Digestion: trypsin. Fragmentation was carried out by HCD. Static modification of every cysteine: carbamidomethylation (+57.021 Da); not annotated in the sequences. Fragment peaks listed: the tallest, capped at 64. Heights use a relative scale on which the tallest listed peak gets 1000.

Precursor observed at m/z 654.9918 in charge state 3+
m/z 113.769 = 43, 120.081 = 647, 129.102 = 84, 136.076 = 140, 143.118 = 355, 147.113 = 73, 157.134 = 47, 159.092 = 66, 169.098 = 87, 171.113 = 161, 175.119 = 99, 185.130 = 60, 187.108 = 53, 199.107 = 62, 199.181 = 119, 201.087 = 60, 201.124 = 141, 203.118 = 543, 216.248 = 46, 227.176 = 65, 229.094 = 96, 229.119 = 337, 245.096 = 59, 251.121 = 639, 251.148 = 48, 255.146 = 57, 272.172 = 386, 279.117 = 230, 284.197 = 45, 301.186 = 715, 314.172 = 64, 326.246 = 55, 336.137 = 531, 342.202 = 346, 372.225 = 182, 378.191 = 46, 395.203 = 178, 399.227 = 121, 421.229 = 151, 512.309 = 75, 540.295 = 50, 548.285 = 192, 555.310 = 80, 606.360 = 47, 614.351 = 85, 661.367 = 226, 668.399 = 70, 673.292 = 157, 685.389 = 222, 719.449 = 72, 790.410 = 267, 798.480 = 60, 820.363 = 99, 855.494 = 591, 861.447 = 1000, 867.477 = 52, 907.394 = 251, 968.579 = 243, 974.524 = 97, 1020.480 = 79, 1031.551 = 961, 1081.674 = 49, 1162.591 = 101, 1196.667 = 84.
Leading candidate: GIPTPAFSTALSFYDGYR (90%)
Modified residues: none
Molecular formula: C92H131N21O27
Theoretical neutral mass: 1961.9523 Da
Precursor error: +0.6 ppm
Explained intensity: 17%
Specificity: one end was not made by the enzyme
Fragment assignments: 120.081 imm F, 136.076 imm Y, 143.118 a2, 171.113 b2, 175.119 y1, 395.203 y3, 673.292 y5, 820.363 y6, 907.394 y7, 1020.480 y8